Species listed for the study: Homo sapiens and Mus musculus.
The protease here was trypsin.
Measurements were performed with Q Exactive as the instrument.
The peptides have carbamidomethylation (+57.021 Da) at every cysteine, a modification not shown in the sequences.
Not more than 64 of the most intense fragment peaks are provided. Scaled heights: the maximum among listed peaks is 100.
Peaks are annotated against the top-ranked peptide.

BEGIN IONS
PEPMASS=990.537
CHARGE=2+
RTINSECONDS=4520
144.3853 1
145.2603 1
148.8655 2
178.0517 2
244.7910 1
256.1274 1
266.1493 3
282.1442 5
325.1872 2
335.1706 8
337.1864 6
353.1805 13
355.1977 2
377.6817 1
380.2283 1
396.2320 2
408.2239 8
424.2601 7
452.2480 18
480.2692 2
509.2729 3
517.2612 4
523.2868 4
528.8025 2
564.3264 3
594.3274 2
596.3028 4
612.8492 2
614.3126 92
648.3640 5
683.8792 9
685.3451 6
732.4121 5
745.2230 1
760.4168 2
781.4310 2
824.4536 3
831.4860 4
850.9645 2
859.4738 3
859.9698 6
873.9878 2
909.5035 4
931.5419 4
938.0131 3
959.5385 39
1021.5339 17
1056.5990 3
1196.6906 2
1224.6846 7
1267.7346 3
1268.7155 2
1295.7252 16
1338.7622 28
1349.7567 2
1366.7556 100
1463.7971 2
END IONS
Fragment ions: 517.26 y6; 614.31 y7; 685.35 y8; 1021.53 y12; 396.23 b4; 564.33 b6; 831.49 b9; 959.54 b10; 1056.60 b11; 528.80 b11 2+; 1224.68 b13; 612.85 b13 2+; 1295.73 b14; 648.36 b14 2+; 1366.76 b15; 683.88 b15 2+; 1463.80 b16; 732.41 b16 2+; 824.45 b18 2+; 859.97 b19 2+; 909.50 b20 2+; 938.01 b21 2+; 596.30 y7-H2O; 1349.76 b15-NH3; 850.96 b19-H2O 2+; 931.54 a10; 1196.69 a13; 1338.76 a15; 256.13 internal PSA; 266.15 internal PAP; 282.14 internal PPS; 337.19 internal PPAA; 353.18 internal APPS; 355.20 internal PSAV; 408.22 internal PPAAA; 452.25 internal PPSAV; 509.27 internal PPSAVG
Top candidate: AAPRPAPVAQPPAAAPPSAVGS (firm)
Mods: none
Molecular formula: C88H142N26O26
Explained intensity: 90%
Backbone bonds with an ion: 13 of 21
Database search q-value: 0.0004
Neutral mass: 1979.059 Da
Peptide ends: one end was not made by the enzyme
Order not fixed by the main ion series: A1-R4, P5-A6, P7-A9, P12-A13, P17-S18